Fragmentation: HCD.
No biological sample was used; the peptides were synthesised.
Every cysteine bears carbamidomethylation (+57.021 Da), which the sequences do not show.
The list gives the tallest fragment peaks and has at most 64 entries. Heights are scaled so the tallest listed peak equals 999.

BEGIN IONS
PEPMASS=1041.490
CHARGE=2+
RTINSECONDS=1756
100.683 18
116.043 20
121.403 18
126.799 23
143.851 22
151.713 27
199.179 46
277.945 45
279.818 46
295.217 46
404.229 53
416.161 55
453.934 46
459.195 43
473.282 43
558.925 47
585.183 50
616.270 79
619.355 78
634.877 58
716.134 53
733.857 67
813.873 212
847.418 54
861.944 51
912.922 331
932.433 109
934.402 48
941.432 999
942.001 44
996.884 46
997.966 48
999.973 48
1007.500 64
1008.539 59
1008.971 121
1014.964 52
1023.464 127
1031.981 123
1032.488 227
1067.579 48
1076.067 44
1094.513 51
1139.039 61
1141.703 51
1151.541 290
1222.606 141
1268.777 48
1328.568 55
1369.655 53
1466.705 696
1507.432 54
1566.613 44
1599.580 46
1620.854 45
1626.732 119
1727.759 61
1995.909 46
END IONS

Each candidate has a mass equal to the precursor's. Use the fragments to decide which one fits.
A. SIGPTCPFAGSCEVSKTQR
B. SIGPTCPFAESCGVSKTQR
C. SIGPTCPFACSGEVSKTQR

The answer is A.

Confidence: 99%
Ions assigned: 404.23 y3, 416.16 int. GPTC, 616.27 b6, 619.36 y5, 733.86 y13²⁺, 813.87 y14²⁺, 912.92 y16²⁺, 932.43 y17-H2O²⁺, 941.43 y17²⁺, 997.97 y18²⁺, 1007.50 y8, 1032.49 precursor-H2O²⁺, 1094.51 y9, 1151.54 y10, 1222.61 y11, 1369.66 y12, 1466.71 y13, 1626.73 y14, 1727.76 y15